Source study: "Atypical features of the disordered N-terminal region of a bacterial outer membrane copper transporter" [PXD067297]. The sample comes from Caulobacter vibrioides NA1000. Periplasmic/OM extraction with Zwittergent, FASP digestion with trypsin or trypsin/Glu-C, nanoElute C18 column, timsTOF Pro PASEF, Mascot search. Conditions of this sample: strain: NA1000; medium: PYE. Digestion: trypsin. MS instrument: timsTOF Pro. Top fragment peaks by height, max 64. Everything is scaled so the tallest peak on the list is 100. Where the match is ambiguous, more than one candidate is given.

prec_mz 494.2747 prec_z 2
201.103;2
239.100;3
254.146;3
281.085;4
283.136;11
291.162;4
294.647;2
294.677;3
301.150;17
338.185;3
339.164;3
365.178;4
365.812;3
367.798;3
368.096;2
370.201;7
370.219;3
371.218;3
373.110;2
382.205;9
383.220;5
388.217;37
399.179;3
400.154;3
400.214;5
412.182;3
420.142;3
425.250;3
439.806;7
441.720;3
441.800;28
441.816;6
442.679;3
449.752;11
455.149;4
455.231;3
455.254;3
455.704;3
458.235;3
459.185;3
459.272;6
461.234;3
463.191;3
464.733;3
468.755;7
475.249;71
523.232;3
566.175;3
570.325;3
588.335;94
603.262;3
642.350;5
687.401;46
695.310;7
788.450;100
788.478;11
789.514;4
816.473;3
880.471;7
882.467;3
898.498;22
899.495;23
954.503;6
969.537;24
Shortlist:
- AQTVISPSGK (0.99)
Modifications: none
Molecular formula: C42H74N12O15
Monoisotopic mass: 986.5397 Da
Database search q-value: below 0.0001
Organism: Caulobacter vibrioides
Measured neutral mass: 986.535 Da
Stretches of unproven order: A1-Q2, S8-K10
Peaks accounted for: {"y3+": 291.162, "y4+": 388.217, "y5+": 475.249, "y6+": 588.335, "y7+": 687.401, "y8+": 788.450, "b3+": 301.150, "b4+": 400.214, "y6-H2O+": 570.325, "y9-H2O+": 898.498, "y9-H2O++": 449.752, "b3-H2O+": 283.136, "b4-H2O+": 382.205, "y9-H2O+ iso1": 899.495}